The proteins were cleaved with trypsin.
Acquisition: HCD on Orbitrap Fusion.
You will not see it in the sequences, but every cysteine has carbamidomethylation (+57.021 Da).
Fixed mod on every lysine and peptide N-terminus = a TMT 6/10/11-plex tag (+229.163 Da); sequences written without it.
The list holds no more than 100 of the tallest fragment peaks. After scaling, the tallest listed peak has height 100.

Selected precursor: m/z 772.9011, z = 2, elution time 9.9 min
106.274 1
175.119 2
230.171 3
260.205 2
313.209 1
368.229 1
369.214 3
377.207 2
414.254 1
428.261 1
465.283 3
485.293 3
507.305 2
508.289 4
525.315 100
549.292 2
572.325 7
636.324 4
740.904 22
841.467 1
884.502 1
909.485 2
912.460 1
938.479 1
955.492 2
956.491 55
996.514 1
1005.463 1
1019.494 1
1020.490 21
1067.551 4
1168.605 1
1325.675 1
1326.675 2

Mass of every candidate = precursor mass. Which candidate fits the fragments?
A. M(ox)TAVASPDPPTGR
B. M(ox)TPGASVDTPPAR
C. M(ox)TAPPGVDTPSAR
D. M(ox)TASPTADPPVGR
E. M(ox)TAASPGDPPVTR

Answer: D
Match counts for b and y ions: 6 for A, 4 for B, 6 for C, 11 for D and 6 for E.

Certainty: very strong
Fragment matches:
| m/z | ion |
|---|---|
| 175.119 | y1 |
| 428.261 | y4 |
| 525.315 | y5 |
| 909.485 | y9 |
| 996.514 | y10 |
| 1067.551 | y11 |
| 1168.605 | y12 |
| 377.207 | b1 |
| 549.292 | b3 |
| 636.324 | b4 |
| 1020.490 | b8 |
| 508.289 | y5-NH3 |
| 414.254 | b2-CH4SO |
| 485.293 | b3-CH4SO |
| 572.325 | b4-CH4SO |
| 841.467 | b7-CH4SO |
| 956.491 | b8-CH4SO |
| 740.904 | precursor-CH4SO^2 |
| 230.171 | whole tag |